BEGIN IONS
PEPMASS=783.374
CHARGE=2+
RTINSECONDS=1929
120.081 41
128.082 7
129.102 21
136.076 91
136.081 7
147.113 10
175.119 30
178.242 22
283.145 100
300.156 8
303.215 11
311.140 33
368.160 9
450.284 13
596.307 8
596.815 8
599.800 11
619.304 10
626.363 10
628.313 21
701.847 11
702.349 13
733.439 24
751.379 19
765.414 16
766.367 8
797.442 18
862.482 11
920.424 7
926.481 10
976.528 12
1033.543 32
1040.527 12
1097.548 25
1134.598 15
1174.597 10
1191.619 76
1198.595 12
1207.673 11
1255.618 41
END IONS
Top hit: YFGTGNESM(+15.99)LFKR
Estimated confidence: secure, 99%
Also possible: none in contention
PTMs: oxidation on M9
Explained intensity: 82%
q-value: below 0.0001
Neutral mass: 1564.733 Da
Residues the ladder does not order: S8-L10
Marked peaks: F immonium (120.08); Y immonium (136.08); y1 (175.12); a2 (283.15); y2 (303.22); b2 (311.14); b3 (368.16); y3 (450.28); y10^2 (599.80); y11-H2O^2 (619.30); y11^2 (628.31); y12^2 (701.85); y12^2+i (702.35); y6-CH4SO (733.44); precursor-CH4SO^2 (751.38); y6 (797.44); y7-CH4SO (862.48); y7 (926.48); y8-CH4SO (976.53); y9-CH4SO (1033.54); y8 (1040.53); y9 (1097.55); y10-CH4SO (1134.60); y11-CH4SO (1191.62); y10 (1198.60); y11 (1255.62)

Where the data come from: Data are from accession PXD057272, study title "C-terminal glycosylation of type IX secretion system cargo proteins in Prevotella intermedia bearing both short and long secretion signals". Source species: Prevotella intermedia ATCC 25611 = DSM 20706. Sample conditions: strain: ATCC 25611; medium: brain-heart infusion and tryptic soy broth with hemin, vitamin K and cysteine; time: 24 h growth. Peptides were generated by digestion with trypsin. The instrument used was Orbitrap Fusion Lumos.